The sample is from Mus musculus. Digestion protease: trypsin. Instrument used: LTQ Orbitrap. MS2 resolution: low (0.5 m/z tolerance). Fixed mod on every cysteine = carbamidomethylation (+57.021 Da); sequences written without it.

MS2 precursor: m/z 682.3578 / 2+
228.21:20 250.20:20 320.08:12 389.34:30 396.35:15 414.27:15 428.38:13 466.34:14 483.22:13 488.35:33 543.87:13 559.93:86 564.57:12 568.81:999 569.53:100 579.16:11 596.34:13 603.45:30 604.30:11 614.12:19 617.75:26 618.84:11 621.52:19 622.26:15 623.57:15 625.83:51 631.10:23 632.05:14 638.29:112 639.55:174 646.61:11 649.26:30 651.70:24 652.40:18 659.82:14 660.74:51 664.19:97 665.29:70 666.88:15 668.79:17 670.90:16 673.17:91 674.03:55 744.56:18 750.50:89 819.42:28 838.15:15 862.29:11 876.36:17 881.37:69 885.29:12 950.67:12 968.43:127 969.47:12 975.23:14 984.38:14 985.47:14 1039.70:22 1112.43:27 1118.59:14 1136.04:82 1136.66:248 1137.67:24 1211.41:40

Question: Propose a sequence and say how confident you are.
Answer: INPASMFDVHVK[+6.0201]
P(correct): 99%

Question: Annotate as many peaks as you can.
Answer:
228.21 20 none
250.20 20 none
320.08 12 none
389.34 30 y3
396.35 15 none
414.27 15 none
428.38 13 none
466.34 14 none
483.22 13 none
488.35 33 y4
543.87 13 none
559.93 86 y10-H2O^2
564.57 12 none
568.81 999 y10^2
569.53 100 none
579.16 11 none
596.34 13 none
603.45 30 y5
604.30 11 y5 isotope
614.12 19 none
617.75 26 none
618.84 11 none
621.52 19 none
622.26 15 none
623.57 15 none
625.83 51 y11^2
631.10 23 none
632.05 14 none
638.29 112 none
639.55 174 none
646.61 11 none
649.26 30 none
651.70 24 none
652.40 18 none
659.82 14 none
660.74 51 none
664.19 97 none
665.29 70 none
666.88 15 none
668.79 17 none
670.90 16 none
673.17 91 p-H2O^2
674.03 55 none
744.56 18 none
750.50 89 y6
819.42 28 none
838.15 15 none
862.29 11 none
876.36 17 none
881.37 69 y7
885.29 12 none
950.67 12 none
968.43 127 y8
969.47 12 y8 isotope
975.23 14 none
984.38 14 none
985.47 14 none
1039.70 22 y9
1112.43 27 b10
1118.59 14 none
1136.04 82 none
1136.66 248 y10
1137.67 24 y10 isotope
1211.41 40 b11

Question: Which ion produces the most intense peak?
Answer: m/z 568.81 is assigned as y10^2, that is, the last 10 residues (PASMFDVHVK), charge 2+.

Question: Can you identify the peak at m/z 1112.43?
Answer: Ion b10 is the peak at m/z 1112.43: the first 10 residues (INPASMFDVH), charge 1+.

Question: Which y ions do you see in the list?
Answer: y3, y4, y5, y6, y7, y8, y9, y10 and y11.

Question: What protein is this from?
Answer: Glycogen phosphorylase, brain form (Pygb, Q8CI94), residues 558 to 569.